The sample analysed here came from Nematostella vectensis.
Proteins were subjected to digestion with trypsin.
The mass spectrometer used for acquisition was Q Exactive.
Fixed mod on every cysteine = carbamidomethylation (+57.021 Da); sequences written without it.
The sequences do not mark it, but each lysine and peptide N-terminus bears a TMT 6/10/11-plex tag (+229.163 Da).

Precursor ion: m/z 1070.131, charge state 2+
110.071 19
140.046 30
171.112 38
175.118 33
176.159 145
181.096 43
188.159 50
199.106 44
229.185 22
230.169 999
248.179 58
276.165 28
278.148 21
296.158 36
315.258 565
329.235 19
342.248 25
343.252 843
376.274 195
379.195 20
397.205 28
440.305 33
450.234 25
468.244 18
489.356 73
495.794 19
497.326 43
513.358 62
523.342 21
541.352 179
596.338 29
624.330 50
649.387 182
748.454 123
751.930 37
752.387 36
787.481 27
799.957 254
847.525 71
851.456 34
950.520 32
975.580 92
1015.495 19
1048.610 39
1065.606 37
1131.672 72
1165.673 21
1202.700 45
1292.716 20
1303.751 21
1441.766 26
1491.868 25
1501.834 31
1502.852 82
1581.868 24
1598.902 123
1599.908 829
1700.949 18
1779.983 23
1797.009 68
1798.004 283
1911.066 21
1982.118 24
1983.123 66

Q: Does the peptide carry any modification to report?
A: No modification to report.

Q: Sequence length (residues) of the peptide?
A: 16 residues long.

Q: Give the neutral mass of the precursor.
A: 2138.247 Da, where the mass equals 2 times (m/z − 1.00728).

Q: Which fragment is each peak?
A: 376.274 = y1; 489.356 = y2; 649.387 = y3; 748.454 = y4; 847.525 = y5; 975.580 = y6; 1131.672 = y8; 1202.700 = y9; 1303.751 = y10; 1598.902 = y13; 799.957 = y13(2+); 1797.009 = y15; 343.252 = b1; 440.305 = b2; 541.352 = b3; 1065.606 = b9; 1581.868 = y13-17; 1779.983 = y15-17; 523.342 = b3-18; 315.258 = a1; 513.358 = a3; 171.112 = int PT-28; 181.096 = int PT-18; 199.106 = int PT; 278.148 = int PTP-18; 296.158 = int PTP; 397.205 = int TPPT; 468.244 = int PPTTA; 230.169 = tag ion

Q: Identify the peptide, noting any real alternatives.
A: {"IPTPPTTAGVQVVCLK": "confident"}